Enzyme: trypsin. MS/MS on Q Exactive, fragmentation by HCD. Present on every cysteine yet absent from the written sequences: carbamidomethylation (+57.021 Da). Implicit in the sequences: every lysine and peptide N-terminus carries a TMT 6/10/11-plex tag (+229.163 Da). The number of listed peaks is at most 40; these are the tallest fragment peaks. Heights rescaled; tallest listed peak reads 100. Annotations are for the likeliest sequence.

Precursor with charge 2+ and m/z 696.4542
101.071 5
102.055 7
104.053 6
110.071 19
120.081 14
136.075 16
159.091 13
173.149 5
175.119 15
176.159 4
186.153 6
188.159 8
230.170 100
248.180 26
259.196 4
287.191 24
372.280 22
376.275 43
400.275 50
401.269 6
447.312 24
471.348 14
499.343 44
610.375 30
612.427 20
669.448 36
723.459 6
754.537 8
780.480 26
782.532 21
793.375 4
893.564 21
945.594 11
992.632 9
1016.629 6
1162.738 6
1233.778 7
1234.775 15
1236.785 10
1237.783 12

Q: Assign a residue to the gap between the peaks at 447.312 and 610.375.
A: The peaks are 163.063 apart, matching tyrosine (Y) with residue mass 163.063.

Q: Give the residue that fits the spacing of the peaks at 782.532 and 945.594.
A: Peak-to-peak difference 163.062; matches tyrosine (Y), residue mass 163.063.

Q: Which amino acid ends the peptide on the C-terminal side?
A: K, lysine.

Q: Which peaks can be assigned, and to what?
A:
ion	m/z
Y immonium	136.08
tag ion	230.17
a1	259.20
b1	287.19
a2	372.28
y1	376.28
b2	400.28
y2	447.31
a3	471.35
b3	499.34
y3	610.38
b4	612.43
b5	669.45
y4	723.46
a6	754.54
y5	780.48
b6	782.53
y6	893.56
b7	945.59
y7	992.63
b8	1016.63

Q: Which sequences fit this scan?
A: GLVLGIYAK - almost certain, 99%

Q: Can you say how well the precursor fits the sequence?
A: m/z (calc) = 696.4550; error = -1.1 ppm.

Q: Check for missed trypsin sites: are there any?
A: None present.